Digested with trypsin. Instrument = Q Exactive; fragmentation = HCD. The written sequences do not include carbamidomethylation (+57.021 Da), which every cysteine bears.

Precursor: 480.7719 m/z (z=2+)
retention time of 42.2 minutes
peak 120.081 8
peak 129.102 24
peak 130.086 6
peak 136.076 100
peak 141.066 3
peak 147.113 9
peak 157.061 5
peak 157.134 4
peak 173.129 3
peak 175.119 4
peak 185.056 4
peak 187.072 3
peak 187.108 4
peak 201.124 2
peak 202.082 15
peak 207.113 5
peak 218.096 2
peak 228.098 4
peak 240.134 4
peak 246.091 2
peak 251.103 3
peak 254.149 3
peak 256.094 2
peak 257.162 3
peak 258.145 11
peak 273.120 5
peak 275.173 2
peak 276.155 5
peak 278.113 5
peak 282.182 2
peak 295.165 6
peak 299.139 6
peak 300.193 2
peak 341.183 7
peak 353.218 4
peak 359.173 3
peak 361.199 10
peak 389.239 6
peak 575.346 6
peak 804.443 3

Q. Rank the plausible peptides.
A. SNAISVIEK
Conf.: 0.99

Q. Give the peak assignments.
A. y1-18 129.102, y1-17 130.086, y1 147.113, b2-17 185.056, b2 202.082, b3-17 256.094, y2-18 258.145, b3 273.120, y2 276.155, ISV-18 internal 282.182, ISV internal 300.193, y3 389.239, y5 575.346

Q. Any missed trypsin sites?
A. None present.

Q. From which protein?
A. Abortive phage infection protein C-terminal domain-containing protein (TDE_0910, Q73P89), residues 445 to 453.

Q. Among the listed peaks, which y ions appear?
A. y1, y2, y3 and y5.